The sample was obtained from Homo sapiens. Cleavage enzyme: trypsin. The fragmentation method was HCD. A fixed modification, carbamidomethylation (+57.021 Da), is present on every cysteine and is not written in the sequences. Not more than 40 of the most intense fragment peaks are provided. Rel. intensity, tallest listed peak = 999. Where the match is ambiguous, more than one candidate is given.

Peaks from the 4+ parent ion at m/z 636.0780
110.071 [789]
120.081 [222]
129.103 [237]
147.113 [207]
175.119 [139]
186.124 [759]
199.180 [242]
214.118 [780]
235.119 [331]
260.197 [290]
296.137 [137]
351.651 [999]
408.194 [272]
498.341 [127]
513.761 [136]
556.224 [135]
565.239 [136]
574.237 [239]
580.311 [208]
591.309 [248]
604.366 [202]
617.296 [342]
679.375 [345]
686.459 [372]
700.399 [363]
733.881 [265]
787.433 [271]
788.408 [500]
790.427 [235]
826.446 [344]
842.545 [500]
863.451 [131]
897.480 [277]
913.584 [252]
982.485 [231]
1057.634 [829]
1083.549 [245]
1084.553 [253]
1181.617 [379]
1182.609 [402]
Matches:
- HPDSHQLFIGNLPHEVDKSELK selected as M+1 | 0.90
Chemical formula: C113H174N32O35 | Matched intensity: 37% | Bonds covered: 9 of 21 | Observed mass: 2540.283 Da (M+1 peak) | Order taken from the database: H1-P2, D3-H5, F8-L12, H14-D17, K18-E20
Fragment matches: 110.071 [immonium H], 120.081 [immonium F], 129.103 [y1-H2O], 147.113 [y1], 235.119 [b2], 260.197 [y2], 351.651 [b6²⁺], 408.194 [b7²⁺], 556.224 [b5-H2O], 565.239 [int. PDSHQ], 574.237 [b5], 591.309 [y10²⁺], 604.366 [y5], 1084.553 [y9], 1181.617 [y10]